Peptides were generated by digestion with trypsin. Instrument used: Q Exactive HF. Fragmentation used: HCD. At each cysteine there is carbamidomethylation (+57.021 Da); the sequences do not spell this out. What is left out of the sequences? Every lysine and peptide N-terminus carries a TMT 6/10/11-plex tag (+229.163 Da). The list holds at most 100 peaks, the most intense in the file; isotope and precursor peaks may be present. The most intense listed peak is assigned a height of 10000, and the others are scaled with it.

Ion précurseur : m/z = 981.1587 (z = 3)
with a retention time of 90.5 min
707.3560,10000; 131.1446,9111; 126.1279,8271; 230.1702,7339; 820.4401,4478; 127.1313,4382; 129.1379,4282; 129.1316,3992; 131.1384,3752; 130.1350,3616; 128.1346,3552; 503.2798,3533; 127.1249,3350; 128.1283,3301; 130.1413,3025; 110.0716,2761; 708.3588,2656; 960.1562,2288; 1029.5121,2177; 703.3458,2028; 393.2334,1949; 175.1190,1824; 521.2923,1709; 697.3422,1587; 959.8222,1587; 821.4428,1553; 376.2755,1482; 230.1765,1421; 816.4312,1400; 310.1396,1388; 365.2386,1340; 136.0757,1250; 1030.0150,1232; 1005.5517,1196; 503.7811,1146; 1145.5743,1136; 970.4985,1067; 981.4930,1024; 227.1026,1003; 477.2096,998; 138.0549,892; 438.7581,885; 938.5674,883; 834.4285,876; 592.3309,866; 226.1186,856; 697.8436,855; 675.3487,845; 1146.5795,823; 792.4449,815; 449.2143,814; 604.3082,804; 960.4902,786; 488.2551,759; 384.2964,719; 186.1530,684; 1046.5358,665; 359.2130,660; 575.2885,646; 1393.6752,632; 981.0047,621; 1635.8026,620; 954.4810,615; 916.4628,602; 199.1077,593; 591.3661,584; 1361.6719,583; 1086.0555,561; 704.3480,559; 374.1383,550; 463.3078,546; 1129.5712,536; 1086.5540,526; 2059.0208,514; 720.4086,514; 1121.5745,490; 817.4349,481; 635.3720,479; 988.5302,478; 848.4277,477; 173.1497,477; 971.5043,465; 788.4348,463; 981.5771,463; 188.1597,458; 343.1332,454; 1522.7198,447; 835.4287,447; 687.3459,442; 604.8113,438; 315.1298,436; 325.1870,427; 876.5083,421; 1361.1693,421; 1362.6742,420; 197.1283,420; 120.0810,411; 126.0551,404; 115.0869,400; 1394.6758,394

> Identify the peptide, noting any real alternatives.
1. YQADIPEM[Oxidation]LLEGESDEREQSK (99%)

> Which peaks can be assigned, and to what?
| m/z | ion |
|---|---|
| 376.2755 | y1 |
| 463.3078 | y2 |
| 591.3661 | y3 |
| 720.4086 | y4 |
| 876.5083 | y5 |
| 438.7581 | y5²⁺ |
| 1005.5517 | y6 |
| 503.2798 | y6²⁺ |
| 604.3082 | y8²⁺ |
| 1393.6752 | y10 |
| 697.3422 | y10²⁺ |
| 1522.7198 | y11 |
| 1635.8026 | y12 |
| 393.2334 | b1 |
| 521.2923 | b2 |
| 592.3309 | b3 |
| 707.3560 | b4 |
| 820.4401 | b5 |
| 1046.5358 | b7 |
| 988.5302 | y6-NH3 |
| 1029.5121 | b7-NH3 |
| 1129.5712 | b8-CH4SO |
| 365.2386 | a1 |
| 792.4449 | a5 |
| 959.8222 | prec-CH4SO³⁺ |
| 199.1077 | internal PE-CO |
| 227.1026 | internal PE |
| 315.1298 | internal QAD |
| 374.1383 | internal PEM[Oxidation] |
| 136.0757 | immonium Y |
| 230.1702 | cleaved tag |
| 126.1279 | tag reporter |
| 127.1249 | tag reporter |
| 127.1313 | tag reporter |
| 128.1283 | tag reporter |
| 128.1346 | tag reporter |
| 129.1316 | tag reporter |
| 129.1379 | tag reporter |
| 130.1350 | tag reporter |
| 130.1413 | tag reporter |
| 131.1384 | tag reporter |
| 131.1446 | tag reporter |
| 503.7811 | y6²⁺ M+1 |
| 604.8113 | y8²⁺ M+1 |
| 697.8436 | y10²⁺ M+1 |
| 708.3588 | b4 M+1 |
| 821.4428 | b5 M+1 |
| 960.1562 | prec-CH4SO³⁺ M+1 |
| 960.4902 | prec-CH4SO³⁺ M+2 |
| 1394.6758 | y10 M+1 |